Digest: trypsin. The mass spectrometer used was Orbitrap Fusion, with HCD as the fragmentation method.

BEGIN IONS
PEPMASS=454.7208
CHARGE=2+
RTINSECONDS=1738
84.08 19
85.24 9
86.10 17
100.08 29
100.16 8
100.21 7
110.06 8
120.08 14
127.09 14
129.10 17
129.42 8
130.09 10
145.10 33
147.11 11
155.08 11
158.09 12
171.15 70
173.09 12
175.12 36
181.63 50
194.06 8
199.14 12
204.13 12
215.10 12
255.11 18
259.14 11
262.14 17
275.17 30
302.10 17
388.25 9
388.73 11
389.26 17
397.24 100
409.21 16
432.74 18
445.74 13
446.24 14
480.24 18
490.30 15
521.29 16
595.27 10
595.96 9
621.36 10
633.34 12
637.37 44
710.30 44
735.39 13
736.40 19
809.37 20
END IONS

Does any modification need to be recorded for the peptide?
No modifications to list.

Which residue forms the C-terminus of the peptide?
Lysine [K].

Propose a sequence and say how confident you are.
VVDDAFDK
Confidence: 0.99

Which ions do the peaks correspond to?
- imm. K-NH3, 84.08
- imm. F, 120.08
- y1-H2O, 129.10
- y1-NH3, 130.09
- y1, 147.11
- a2, 171.15
- b2, 199.14
- y2, 262.14
- internal DDA, 302.10
- y3, 409.21
- y4, 480.24
- y5, 595.27
- y6, 710.30
- y7, 809.37